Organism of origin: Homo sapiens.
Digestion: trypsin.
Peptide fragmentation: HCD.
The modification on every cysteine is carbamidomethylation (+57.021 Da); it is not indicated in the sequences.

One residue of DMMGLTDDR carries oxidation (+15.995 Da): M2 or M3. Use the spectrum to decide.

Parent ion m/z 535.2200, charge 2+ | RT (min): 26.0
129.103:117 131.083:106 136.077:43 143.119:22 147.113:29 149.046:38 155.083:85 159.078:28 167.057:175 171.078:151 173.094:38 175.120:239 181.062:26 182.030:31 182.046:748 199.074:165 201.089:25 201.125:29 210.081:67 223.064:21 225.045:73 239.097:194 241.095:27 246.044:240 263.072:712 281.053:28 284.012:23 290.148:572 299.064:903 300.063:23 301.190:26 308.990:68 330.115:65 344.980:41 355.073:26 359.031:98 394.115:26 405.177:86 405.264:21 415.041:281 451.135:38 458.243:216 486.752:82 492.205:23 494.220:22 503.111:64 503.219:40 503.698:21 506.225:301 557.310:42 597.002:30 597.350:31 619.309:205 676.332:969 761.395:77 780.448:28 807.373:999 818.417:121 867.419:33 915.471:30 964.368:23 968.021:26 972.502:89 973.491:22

When tested against b2 at 263.072 and y7 at 807.373, the placement at M2 holds and the placement at M3 does not. Site assignment: M2 (DM(+15.99)MGLTDDR).

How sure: fairly confident
Peak annotations: 175.120 = y1; 290.148 = y2; 405.177 = y3; 506.225 = y4; 619.309 = y5; 676.332 = y6; 807.373 = y7; 263.072 = b2; 394.115 = b3; 451.135 = b4; 199.074 = b2-CH4SO; 330.115 = b3-CH4SO; 503.219 = prec-CH4SO^2